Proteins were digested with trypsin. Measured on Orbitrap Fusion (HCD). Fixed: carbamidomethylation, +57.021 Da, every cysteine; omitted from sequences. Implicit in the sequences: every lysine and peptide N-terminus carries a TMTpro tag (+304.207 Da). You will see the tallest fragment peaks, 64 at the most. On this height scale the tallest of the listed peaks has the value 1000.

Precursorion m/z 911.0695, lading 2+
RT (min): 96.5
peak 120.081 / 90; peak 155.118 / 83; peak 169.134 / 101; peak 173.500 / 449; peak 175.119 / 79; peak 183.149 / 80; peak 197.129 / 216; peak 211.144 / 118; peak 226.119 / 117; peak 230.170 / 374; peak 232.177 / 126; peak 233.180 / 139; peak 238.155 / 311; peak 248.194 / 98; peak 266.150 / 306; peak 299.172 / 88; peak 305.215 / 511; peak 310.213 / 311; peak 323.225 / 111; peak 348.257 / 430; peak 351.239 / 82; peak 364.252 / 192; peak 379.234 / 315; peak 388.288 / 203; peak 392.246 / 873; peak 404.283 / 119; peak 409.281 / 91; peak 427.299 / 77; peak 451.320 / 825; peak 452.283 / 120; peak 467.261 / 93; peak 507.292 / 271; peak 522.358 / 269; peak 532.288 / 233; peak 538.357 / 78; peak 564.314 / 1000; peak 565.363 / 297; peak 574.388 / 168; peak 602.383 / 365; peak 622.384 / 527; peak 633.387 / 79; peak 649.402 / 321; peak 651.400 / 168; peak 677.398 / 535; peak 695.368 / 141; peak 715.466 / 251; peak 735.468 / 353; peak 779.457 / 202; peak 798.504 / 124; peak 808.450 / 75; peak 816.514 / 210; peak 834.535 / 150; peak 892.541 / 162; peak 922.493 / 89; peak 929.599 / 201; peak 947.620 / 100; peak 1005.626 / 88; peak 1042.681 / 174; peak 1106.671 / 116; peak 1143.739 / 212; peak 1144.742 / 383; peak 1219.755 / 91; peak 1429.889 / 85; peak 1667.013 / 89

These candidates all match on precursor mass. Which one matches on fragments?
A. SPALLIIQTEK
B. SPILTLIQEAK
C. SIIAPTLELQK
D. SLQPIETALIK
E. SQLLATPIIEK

The answer is B.

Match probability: 99%
Marked peaks: 392.246 b1 | 451.320 y1 | 305.215 cleaved tag | 602.383 b3 | 522.358 y2 | 715.466 b4 | 816.514 b5 | 779.457 y4 | 929.599 b6 | 364.252 a1 | 1042.681 b7 | 651.400 y3 | 574.388 a3 | 892.541 y5 | 798.504 b5-H2O | 1106.671 y7 | 1219.755 y8 | 1005.626 y6 | 1429.889 y10 | 633.387 y3-H2O | 538.357 internal PILTL